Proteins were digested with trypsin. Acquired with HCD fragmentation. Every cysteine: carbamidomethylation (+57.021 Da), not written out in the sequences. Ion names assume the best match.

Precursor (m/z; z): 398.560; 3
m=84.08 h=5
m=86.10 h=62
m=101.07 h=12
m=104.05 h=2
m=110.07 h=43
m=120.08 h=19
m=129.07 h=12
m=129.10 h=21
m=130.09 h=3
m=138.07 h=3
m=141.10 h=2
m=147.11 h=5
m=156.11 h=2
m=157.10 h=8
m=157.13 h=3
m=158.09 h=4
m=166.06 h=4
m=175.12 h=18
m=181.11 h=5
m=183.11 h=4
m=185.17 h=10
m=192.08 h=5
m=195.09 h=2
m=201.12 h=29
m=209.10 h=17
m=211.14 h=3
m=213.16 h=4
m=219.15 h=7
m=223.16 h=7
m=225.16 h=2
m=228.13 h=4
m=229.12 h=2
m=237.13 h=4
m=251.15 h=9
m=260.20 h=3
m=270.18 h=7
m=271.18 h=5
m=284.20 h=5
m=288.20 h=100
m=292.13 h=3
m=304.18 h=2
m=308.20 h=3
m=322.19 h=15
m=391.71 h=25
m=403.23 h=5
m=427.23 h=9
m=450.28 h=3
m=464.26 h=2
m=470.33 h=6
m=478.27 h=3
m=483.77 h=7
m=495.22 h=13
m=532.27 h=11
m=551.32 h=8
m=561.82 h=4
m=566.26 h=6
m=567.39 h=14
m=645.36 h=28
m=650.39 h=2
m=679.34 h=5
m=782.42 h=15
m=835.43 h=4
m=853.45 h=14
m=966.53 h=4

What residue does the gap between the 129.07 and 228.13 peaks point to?
The residue matching the gap of 99.06 is valine (V), residue mass 99.07.

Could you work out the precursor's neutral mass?
Neutral mass = 3 × (m/z − 1.00728) = 1192.658 Da.

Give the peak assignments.
175.12 y1 +R, 288.20 y2 +I, 403.23 y3 +D, 532.27 y4 +E, 645.36 y5 +L, 782.42 y6 +H, 391.71 y6²⁺, 853.45 y7 +A, 427.23 y7²⁺, 966.53 y8 +L, 483.77 y8²⁺, 561.82 y10²⁺ +GV, 129.07 b2 +AG, 228.13 b3 +V, 158.09 y1-NH3, 271.18 y2-NH3, 101.07 a2, 129.10 int. GV-CO, 157.10 int. GV, 181.11 int. AH-CO, 185.17 int. VL-CO, 201.12 int. DI-CO, 209.10 int. AH, 213.16 int. VL, 223.16 int. HL-CO, 229.12 int. DI, 251.15 int. HL, 270.18 int. GVL, 284.20 int. VLA, 322.19 int. LAH, 495.22 int. HLED, 86.10 L/I immonium, 110.07 H immonium

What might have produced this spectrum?
AGVLAHLEDIR
P(correct): 0.99

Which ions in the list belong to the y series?
y1, y2, y3, y4, y5, y6, y7, y8 and y10.

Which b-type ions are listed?
b2 and b3.

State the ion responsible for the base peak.
The peak at m/z 288.20 is assigned to y2, which represents the last 2 residues (IR), charge 1+.

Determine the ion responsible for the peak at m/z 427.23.
The signal at m/z 427.23 is annotated y7²⁺: the last 7 residues (AHLEDIR), charge 2+.